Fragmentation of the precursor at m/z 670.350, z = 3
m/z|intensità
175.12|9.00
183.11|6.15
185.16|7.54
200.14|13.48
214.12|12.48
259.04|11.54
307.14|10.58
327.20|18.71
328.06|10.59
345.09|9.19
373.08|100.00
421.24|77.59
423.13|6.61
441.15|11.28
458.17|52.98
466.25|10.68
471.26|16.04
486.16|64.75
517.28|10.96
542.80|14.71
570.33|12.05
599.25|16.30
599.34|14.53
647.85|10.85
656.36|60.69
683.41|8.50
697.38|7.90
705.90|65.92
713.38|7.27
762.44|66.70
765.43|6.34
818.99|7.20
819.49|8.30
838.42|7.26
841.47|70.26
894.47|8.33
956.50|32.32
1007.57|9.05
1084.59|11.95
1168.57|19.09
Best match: C(pyrocam)DNLLVNLKDPARPIC(cam)K
Confidence in the match: 75%
Annotation: 214.12: VN internal, 259.04: b2, 307.14: y2, 327.20: LVN internal, 345.09: a3, 373.08: b3, 421.24: y7(2+), 458.17: a4, 471.26: NLKD internal, 486.16: b4, 517.28: y4, 542.80: y9(2+), 599.25: b5, 599.34: y10(2+), 647.85: y11-17(2+), 656.36: y11(2+), 697.38: y12-17(2+), 705.90: y12(2+), 762.44: y13(2+), 841.47: y7, 956.50: y8, 1084.59: y9, 1168.57: b10

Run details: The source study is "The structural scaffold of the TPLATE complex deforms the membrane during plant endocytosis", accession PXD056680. Sample species: Arabidopsis thaliana. Enzymatic digestion was performed using trypsin.